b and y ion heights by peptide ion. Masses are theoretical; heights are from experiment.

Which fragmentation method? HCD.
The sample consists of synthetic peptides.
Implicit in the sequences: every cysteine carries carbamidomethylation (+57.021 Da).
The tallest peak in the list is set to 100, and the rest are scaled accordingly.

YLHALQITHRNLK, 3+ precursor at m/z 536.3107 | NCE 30
147.113 <11.7> y1
260.197 <2.6> y2
277.155 <7.8> b2
334.204 <1.3> y5++
384.727 <3.9> y6++
414.214 <16.9> b3
441.269 <2.6> y7++
485.251 <5.2> b4
505.299 <3.9> y8++
561.841 <18.2> y9++
597.359 <54.5> y10++
665.889 <100.0> y11++
667.400 <10.4> y5
674.368 <3.9> b11++
722.431 <7.8> y12++
726.393 <5.2> b6
768.448 <11.7> y6
881.532 <5.2> y7
1009.590 <3.9> y8
1122.674 <3.9> y9

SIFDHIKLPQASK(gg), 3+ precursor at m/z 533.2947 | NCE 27
201.123 <100.0> b2
261.156 <14.0> y1
322.672 <10.0> y5++
348.188 <16.0> y2
379.214 <2.0> y6++
419.225 <11.0> y3
421.232 <5.0> b7++
477.774 <23.0> b8++
499.803 <4.0> y8++
526.300 <6.0> b9++
568.333 <13.0> y9++
590.330 <11.0> b10++
600.278 <13.0> b5
625.848 <24.0> b11++
644.336 <19.0> y5
669.364 <31.0> b12++
699.380 <70.0> y11++
713.362 <17.0> b6
755.922 <2.0> y12++
757.420 <4.0> y6
841.457 <15.0> b7
885.515 <5.0> y7
954.541 <21.0> b8

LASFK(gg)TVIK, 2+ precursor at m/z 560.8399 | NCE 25
147.113 <20.0> y1
185.128 <41.0> b2
260.197 <8.0> y2
272.160 <9.0> b3
359.265 <2.0> y3
425.263 <5.0> y6++
460.313 <10.0> y4
468.779 <51.0> y7++
504.298 <21.0> y8++
661.367 <6.0> b5
702.451 <24.0> y5
762.414 <3.0> b6
849.519 <21.0> y6
861.483 <8.0> b7
936.551 <100.0> y7
974.567 <11.0> b8
1007.588 <25.0> y8

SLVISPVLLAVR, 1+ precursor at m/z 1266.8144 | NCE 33
175.119 <100.0> y1
201.123 <30.0> b2
274.187 <9.0> y2
300.192 <72.0> b3
345.224 <18.0> y3
413.276 <18.0> b4
458.309 <11.0> y4
500.308 <34.0> b5
571.393 <13.0> y5
597.361 <18.0> b6
696.429 <20.0> b7
767.514 <22.0> y7
809.513 <26.0> b8
854.546 <15.0> y8
922.597 <11.0> b9
993.634 <9.0> b10

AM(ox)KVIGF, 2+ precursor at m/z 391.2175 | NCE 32
166.086 <100.0> y1
219.080 <13.0> b2
223.108 <48.0> y2
336.192 <5.0> y3
347.175 <14.0> b3
446.243 <23.0> b4
559.327 <3.0> b5
563.355 <14.0> y5
616.349 <3.0> b6
710.391 <7.0> y6

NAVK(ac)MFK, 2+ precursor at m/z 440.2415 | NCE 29
147.113 <32.0> y1
186.087 <44.0> b2
228.134 <1.0> b4++
285.156 <16.0> b3
294.181 <43.0> y2
298.167 <2.0> y4++
347.701 <8.0> y5++
383.220 <4.0> y6++
425.222 <39.0> y3
455.261 <4.0> b4
595.327 <100.0> y4
694.396 <77.0> y5
765.433 <18.0> y6

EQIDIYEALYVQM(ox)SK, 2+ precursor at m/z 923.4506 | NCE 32
147.113 <2.6> y1
234.145 <10.5> y2
258.108 <100.0> b2
371.193 <11.8> b3
381.180 <34.2> y3
486.219 <34.2> b4
509.239 <50.0> y4
599.304 <10.5> b5
608.307 <57.9> y5
762.367 <3.9> b6
771.371 <63.1> y6
884.455 <39.5> y7
955.492 <43.4> y8
962.447 <6.6> b8
1084.534 <43.4> y9
1247.598 <75.0> y10
1360.682 <13.2> y11
1475.709 <25.0> y12
1588.793 <10.5> y13